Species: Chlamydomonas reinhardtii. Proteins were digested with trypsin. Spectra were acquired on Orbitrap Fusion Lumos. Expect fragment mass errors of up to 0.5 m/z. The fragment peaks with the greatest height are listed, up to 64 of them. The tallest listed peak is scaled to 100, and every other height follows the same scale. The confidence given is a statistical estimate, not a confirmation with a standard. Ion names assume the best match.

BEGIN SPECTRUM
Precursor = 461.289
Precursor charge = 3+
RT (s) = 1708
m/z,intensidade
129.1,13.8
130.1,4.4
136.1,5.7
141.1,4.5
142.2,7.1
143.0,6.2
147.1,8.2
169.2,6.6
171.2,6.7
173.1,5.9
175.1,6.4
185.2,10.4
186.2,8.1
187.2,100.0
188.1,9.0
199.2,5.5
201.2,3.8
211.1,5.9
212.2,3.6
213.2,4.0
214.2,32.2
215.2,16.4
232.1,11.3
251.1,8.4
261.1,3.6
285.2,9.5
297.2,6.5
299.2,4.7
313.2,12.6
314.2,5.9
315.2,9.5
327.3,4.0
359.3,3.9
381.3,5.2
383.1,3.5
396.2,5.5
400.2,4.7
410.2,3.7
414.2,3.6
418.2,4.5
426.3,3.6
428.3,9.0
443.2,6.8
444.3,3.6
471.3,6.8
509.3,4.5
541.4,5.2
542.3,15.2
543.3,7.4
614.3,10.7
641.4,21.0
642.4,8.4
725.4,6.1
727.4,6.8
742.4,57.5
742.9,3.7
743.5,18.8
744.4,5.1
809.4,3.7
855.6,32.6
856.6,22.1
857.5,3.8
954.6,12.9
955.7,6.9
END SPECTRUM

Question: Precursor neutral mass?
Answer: 1380.845 Da, calculated as (m/z − 1.00728) × 3.

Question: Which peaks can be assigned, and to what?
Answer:
147.1 → y1
315.2 → y3
471.3 → y4
542.3 → y5
641.4 → y6
742.4 → y7
855.6 → y8
954.6 → y9
129.1 → y1-H2O
297.2 → y3-H2O
725.4 → y7-NH3
509.3 → b6-H2O
187.2 → a2
428.3 → b5 or y8^2
543.3 → y5+i
642.4 → y6+i
856.6 → y8+i
955.7 → y9+i

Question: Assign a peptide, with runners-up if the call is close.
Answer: TIGGVVITVARPAK (almost certain, 99%)

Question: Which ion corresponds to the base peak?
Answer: m/z 187.2, ion a2, the first 2 residues (TI), charge 1+, minus CO.

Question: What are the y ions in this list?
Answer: y1, y3, y4, y5, y6, y7, y8 and y9.